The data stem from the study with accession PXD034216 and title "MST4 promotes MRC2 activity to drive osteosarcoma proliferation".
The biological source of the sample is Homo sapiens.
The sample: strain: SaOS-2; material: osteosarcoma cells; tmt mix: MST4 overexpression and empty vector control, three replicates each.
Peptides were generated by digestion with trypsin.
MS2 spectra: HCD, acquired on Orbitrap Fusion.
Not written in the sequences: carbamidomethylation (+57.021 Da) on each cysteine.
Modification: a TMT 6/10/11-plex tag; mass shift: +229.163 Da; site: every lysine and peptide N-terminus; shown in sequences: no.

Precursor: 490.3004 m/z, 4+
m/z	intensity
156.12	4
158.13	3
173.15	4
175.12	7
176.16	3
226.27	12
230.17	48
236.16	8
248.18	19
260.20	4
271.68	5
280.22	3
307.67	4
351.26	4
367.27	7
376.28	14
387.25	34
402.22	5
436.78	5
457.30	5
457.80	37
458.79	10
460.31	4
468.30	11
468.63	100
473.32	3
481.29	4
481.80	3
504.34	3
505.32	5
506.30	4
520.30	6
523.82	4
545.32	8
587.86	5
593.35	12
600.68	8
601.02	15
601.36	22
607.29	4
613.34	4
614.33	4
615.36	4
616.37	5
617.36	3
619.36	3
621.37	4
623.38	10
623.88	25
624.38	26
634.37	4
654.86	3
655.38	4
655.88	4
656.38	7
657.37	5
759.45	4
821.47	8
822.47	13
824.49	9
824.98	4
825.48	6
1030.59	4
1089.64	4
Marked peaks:
230.17  tag ion
367.27  y2++
376.28  y1+
387.25  b3++
460.31  y4++
520.30  b5++
593.35  y6++
613.34  b7++
Leading candidate: KADHEADKK
Reliability: 90%
Competing matches: none found
Chemical formula: C75[13C]16H152N18[15N]4O24 | Calculated mass: 1957.1768 Da | Precursor error: -2.2 ppm | Measured neutral mass: 1957.172 Da | Order not fixed by the main ion series: K1-D3, H4-E5, A6-D7